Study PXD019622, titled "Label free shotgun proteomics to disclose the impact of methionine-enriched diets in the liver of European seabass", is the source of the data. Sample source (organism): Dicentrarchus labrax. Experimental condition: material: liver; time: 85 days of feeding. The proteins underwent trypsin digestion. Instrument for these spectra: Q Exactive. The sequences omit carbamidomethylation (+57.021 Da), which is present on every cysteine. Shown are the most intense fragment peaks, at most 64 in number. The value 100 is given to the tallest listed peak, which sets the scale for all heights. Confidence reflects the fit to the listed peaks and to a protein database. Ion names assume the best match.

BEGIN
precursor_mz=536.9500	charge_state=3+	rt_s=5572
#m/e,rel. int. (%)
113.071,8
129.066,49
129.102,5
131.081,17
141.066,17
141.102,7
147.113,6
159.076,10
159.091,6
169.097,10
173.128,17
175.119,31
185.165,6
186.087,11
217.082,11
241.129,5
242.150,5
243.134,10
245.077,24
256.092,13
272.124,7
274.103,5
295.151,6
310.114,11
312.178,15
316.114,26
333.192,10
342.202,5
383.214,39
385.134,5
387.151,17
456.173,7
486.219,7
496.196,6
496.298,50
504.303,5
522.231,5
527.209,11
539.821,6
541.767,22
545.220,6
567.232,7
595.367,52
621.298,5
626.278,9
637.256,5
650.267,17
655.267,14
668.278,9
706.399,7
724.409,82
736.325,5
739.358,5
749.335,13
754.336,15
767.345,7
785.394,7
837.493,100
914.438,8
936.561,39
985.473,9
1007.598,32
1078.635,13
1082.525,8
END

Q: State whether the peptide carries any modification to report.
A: The answer is no.

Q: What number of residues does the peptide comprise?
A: Number of residues: 16.

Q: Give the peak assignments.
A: 175.119 is y1+ +R; 312.178 is y2+ +H; 383.214 is y3+ +A; 496.298 is y4+ +L; 595.367 is y5+ +V; 724.409 is y6+ +E; 837.493 is y7+ +I; 936.561 is y8+ +V; 1007.598 is y9+ +A; 504.303 is y9++; 1078.635 is y10+ +A; 539.821 is y10++; 129.066 is b2+ +GA; 186.087 is b3+ +G; 295.151 is y2-NH3+; 706.399 is y6-H2O+; 655.267 is b8-H2O+; 754.336 is b9-H2O+; 131.081 is GT-CO internal; 141.066 is GT-H2O internal; 159.076 is GT internal; 217.082 is TD internal; 242.150 is AAV internal; 243.134 is IE internal; 245.077 is DE internal; 256.092 is GTD-H2O internal; 272.124 is EAA internal; 274.103 is GTD internal; 316.114 is DEA internal; 342.202 is VIE internal; 387.151 is DEAA internal

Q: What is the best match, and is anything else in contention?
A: GAGTDEAAVIEVLAHR
Match confidence: secure
Other possibilities: none

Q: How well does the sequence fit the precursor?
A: m/z calculated: 536.9495. Resulting error: +0.9 ppm.

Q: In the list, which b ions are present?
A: b2 and b3.

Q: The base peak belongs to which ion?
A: Identity of m/z 837.493: y7+ - the last 7 residues (IEVLAHR), charge 1+.